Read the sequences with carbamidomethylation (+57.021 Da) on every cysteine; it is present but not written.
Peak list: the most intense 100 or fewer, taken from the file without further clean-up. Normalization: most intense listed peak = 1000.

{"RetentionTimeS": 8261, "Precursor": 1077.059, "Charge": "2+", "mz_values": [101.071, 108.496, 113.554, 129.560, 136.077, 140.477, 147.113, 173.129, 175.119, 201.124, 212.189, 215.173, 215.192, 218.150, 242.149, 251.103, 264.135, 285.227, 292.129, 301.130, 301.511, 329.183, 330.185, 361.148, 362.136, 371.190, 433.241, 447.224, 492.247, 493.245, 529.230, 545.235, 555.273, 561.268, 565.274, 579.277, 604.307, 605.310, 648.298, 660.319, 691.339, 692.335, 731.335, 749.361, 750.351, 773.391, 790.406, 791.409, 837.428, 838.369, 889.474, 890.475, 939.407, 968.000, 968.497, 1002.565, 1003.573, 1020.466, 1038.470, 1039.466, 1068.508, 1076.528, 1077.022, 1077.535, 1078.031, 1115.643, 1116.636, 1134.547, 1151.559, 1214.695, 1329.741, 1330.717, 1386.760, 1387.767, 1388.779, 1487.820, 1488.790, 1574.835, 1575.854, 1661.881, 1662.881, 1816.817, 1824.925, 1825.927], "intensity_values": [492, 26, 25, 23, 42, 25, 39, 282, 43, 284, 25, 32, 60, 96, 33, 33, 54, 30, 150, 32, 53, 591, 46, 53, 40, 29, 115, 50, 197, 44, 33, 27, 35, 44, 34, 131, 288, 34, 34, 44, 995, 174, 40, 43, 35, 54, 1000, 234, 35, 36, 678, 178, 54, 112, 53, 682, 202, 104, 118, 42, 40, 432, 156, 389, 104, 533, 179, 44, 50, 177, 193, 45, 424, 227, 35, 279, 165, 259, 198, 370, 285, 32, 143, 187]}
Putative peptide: SLQYSSTGDVILVVSGNSQAK (firm)
Modified residues: none; Molecular formula: C92H153N25O34; Explained intensity: 77%; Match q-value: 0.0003; Measured neutral mass: 2152.103 Da
Fragment ions:
immonium Q	101.071
immonium Y	136.077
y1	147.113
a2	173.129
b2	201.124
y2	218.150
int. LQ	242.149
int. YS	251.103
int. QY-CO	264.135
int. QY	292.129
b3	329.183
b3 isotope	330.185
y4	433.241
b4	492.247
b4 isotope	493.245
b5-H2O	561.268
b5	579.277
y6	604.307
y6 isotope	605.310
b6-H2O	648.298
y7	691.339
y8	790.406
y8 isotope	791.409
y9	889.474
y9 isotope	890.475
b9	939.407
y19-H2O^2	968.000
y19-H2O^2 isotope	968.497
y10	1002.565
y10 isotope	1003.573
b10-H2O	1020.466
b10	1038.470
b10 isotope	1039.466
y11	1115.643
b11	1151.559
y13	1329.741
y14	1386.760
y14 isotope	1387.767
y14 2nd isotope	1388.779
y15	1487.820
y16	1574.835
y17	1661.881
y17 isotope	1662.881
y18	1824.925
y18 isotope	1825.927

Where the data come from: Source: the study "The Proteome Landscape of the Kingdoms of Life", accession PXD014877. Sample details: organism: Gallus gallus; fraction: high-pH fraction 7. For digestion, trypsin was used. Acquisition details: instrument Q Exactive, fragmentation HCD.